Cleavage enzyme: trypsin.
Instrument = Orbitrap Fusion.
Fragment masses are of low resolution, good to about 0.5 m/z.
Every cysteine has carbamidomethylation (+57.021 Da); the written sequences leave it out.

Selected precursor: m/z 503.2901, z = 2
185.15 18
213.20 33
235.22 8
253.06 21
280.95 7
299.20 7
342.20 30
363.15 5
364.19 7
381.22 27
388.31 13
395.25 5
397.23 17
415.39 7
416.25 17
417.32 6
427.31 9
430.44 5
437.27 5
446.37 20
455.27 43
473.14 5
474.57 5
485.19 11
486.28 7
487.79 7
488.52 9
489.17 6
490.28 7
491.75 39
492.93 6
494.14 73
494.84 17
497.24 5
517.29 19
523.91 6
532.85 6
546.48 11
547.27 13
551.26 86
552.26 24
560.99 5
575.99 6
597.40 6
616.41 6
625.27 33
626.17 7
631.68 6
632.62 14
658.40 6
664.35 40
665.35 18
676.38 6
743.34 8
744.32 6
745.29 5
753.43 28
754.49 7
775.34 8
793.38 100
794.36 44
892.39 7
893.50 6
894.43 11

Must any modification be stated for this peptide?
No, there is none to report.

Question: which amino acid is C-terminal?
That is histidine (H).

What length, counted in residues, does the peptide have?
The peptide is 9 residues long.

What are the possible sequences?
LVELGLQPH (99%)

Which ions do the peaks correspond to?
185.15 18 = a_2
213.20 33 = b_2
235.22 8 = unknown
253.06 21 = y_2
280.95 7 = unknown
299.20 7 = unknown
342.20 30 = b_3
363.15 5 = y_3-H2O
364.19 7 = y_3-NH3
381.22 27 = y_3
388.31 13 = y_7-H2O^2
395.25 5 = unknown
397.23 17 = y_7^2
415.39 7 = unknown
416.25 17 = unknown
417.32 6 = unknown
427.31 9 = a_4
430.44 5 = unknown
437.27 5 = b_4-H2O
446.37 20 = unknown
455.27 43 = b_4
473.14 5 = unknown
474.57 5 = unknown
485.19 11 = unknown
486.28 7 = unknown
487.79 7 = unknown
488.52 9 = unknown
489.17 6 = unknown
490.28 7 = unknown
491.75 39 = unknown
492.93 6 = unknown
494.14 73 = unknown
494.84 17 = unknown
497.24 5 = unknown
517.29 19 = unknown
523.91 6 = unknown
532.85 6 = unknown
546.48 11 = unknown
547.27 13 = unknown
551.26 86 = y_5
552.26 24 = y_5 iso1
560.99 5 = unknown
575.99 6 = unknown
597.40 6 = a_6
616.41 6 = unknown
625.27 33 = b_6
626.17 7 = b_6 iso1
631.68 6 = unknown
632.62 14 = unknown
658.40 6 = unknown
664.35 40 = y_6
665.35 18 = y_6 iso1
676.38 6 = unknown
743.34 8 = unknown
744.32 6 = unknown
745.29 5 = unknown
753.43 28 = b_7
754.49 7 = b_7 iso1
775.34 8 = y_7-H2O
793.38 100 = y_7
794.36 44 = y_7 iso1
892.39 7 = y_8
893.50 6 = unknown
894.43 11 = unknown

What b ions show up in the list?
b2, b3, b4, b6 and b7.

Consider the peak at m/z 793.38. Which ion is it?
m/z 793.38 is labelled y_7, which refers to the last 7 residues (ELGLQPH), charge 1+.

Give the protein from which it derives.
NAD-dependent epimerase/dehydratase domain-containing protein (KP509_17G082800, A0A8T2SW21), residues 433 to 441.